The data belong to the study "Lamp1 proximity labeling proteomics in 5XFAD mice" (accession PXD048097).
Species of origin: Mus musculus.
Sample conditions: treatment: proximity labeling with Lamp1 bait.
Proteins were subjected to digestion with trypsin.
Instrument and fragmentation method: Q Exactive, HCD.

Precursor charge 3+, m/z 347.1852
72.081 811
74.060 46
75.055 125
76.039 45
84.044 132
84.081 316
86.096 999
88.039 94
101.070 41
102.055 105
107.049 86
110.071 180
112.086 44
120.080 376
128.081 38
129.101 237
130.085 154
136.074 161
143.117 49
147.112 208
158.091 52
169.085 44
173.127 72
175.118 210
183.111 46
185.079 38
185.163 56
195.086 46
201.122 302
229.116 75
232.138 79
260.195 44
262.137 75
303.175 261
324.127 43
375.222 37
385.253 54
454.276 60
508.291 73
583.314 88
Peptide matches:
#1 VEDLEGHIK - 99%
Modified residues: none; Molecular formula: C45H74N12O16; Precursor mass error: -0.8 ppm; Backbone bonds with an ion: 5 of 8; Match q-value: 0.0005; Protein match: Early endosome antigen 1 (Eea1, Q8BL66); Protein positions: 725-733; Protein's organism: Mus musculus; Precursor neutral mass: 1038.534 Da
Annotated peaks:
ion	m/z
y1	147.112
y1^2	74.060
y2	260.195
y4	454.276
y5	583.314
b2	229.116
y1-H2O	129.101
y1-NH3	130.085
a2	201.122
internal GH	195.086
internal EGH	324.127
immonium V	72.081
immonium E-H2O	84.044
immonium K-NH3	84.081
immonium L/I	86.096
immonium D	88.039
immonium E	102.055
immonium H	110.071